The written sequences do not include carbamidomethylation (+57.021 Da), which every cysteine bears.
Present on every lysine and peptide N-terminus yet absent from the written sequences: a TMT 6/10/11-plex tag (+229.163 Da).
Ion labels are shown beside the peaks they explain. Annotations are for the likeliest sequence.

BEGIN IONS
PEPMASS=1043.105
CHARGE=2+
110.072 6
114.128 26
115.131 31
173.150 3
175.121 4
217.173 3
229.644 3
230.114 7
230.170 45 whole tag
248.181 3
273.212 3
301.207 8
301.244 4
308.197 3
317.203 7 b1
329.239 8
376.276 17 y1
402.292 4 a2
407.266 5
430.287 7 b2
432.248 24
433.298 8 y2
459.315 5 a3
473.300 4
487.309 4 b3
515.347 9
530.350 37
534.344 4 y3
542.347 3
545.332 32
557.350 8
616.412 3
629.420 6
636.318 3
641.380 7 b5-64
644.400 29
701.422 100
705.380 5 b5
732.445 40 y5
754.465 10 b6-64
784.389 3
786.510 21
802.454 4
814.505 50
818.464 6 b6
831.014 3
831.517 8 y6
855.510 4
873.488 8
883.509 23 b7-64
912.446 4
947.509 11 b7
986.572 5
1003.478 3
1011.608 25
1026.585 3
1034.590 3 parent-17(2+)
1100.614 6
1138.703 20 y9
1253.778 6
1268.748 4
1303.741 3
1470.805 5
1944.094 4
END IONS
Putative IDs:
1. SIGM[+15.9949]AIEPPLVPTTGK, probability 99%
Calculated mass: 2084.1957 Da
Intensity explained: 30%
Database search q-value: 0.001
Measured neutral mass: 2084.195 Da
Residues the ladder does not order: M4-A5, P8-L10, P12-T13

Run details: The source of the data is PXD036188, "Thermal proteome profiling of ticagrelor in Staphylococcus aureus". Species of origin: Staphylococcus aureus. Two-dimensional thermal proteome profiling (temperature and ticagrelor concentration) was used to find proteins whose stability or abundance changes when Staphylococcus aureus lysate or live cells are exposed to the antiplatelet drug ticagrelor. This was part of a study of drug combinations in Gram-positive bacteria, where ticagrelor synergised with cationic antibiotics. Recorded for this sample: tmt mix: ticagrelor doses and temperatures (2D thermal proteome profiling). The proteins had been digested by trypsin. MS used: Q Exactive.